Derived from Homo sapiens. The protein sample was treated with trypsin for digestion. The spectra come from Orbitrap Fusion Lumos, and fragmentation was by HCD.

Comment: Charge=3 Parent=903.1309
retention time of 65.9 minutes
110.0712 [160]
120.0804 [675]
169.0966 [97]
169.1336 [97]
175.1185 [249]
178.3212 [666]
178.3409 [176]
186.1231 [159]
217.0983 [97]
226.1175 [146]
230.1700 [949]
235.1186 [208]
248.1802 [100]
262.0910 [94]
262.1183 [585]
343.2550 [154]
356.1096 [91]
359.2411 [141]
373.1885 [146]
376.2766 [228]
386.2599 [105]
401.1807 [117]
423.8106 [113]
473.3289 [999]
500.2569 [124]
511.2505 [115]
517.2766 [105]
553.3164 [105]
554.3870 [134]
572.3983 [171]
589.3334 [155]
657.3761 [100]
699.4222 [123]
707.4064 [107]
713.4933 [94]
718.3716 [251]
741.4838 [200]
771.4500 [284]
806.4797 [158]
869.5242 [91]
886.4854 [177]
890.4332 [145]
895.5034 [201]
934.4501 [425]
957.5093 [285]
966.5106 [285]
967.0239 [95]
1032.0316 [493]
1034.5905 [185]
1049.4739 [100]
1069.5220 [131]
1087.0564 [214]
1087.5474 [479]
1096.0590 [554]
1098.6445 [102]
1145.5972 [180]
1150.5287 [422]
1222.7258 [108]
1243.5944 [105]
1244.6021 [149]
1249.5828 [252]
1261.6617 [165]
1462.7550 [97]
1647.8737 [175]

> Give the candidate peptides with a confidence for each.
- GVFNVQMEPK[TMT6plex]VVTDTDETELAR	99%

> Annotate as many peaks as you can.
F immonium 120.0804 | y1 175.1185 | whole tag 230.1700 | y3 359.2411 | b4-NH3 401.1807 | b5-NH3 500.2569 | b5 517.2766 | int. PK[TMT6plex]V 554.3870 | y5 589.3334 | y6 718.3716 | int. PK[TMT6plex]VVTD 869.5242 | y8 934.4501 | y15-H2O++ 957.5093 | y15++ 966.5106 | y16++ 1032.0316 | y9 1049.4739 | y17-H2O++ 1087.0564 | y17-NH3++ 1087.5474 | y17++ 1096.0590 | y18++ 1145.5972 | y10 1150.5287 | y11 1249.5828

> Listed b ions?
b5.

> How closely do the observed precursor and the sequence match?
Theoretical m/z = 903.1319, thus error = -1.1 ppm.

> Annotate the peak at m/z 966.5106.
m/z 966.5106 is due to y15++, that is, the last 15 residues (EPKVVTDTDETELAR), charge 2+.

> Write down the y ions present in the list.
y1, y3, y5, y6, y8, y9, y10, y11, y15, y16, y17 and y18.